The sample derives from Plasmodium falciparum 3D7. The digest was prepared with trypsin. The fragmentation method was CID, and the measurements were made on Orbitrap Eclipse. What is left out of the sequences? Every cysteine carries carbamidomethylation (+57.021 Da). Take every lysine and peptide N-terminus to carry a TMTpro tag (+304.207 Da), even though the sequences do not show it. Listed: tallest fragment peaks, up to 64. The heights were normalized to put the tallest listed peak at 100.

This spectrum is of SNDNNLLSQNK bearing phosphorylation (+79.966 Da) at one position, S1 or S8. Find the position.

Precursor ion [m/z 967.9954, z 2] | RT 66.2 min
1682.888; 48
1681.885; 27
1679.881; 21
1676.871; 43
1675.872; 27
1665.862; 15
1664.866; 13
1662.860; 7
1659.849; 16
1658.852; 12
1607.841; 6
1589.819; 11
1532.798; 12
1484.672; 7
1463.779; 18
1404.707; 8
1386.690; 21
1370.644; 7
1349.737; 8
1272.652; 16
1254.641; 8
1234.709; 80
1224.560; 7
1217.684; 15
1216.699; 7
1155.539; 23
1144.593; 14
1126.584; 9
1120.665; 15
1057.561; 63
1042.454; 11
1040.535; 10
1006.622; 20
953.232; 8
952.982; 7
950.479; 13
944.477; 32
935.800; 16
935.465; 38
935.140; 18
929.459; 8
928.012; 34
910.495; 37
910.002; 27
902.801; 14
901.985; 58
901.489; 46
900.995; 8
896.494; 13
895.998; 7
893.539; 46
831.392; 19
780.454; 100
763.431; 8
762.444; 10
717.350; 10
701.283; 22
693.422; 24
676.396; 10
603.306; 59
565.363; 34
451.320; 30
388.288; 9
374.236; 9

For y4 at 780.454, y5 at 893.539 and y8 at 1234.709, S1 gives a match and placement on S8 gives none. S[+79.9663]NDNNLLSQNK, with S1 as the site.

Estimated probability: 99%
Ions assigned: y1 +K (451.320), y2 +N (565.363), y3 +Q (693.422), y4 +S (780.454), y5 +L (893.539), y6 +L (1006.622), y7 +N (1120.665), y8 +N (1234.709), y9 +D (1349.737), y10 +N (1463.779), b3 +S[+79.9663]ND (701.283), b6 +NNL (1042.454), b7 +L (1155.539), b10 +SQN (1484.672), y3-NH3 (676.396), y4-H2O (762.444), y4-NH3 (763.431), y8-H2O (1216.699), y8-NH3 (1217.684), b3-H3PO4 (603.306), b4-H3PO4 (717.350), b5-H3PO4 (831.392), b6-H3PO4 (944.477), b7-H3PO4 (1057.561), b8-H3PO4 (1144.593), b8-H2O (1224.560), b9-H3PO4 (1272.652), b10-H3PO4 (1386.690)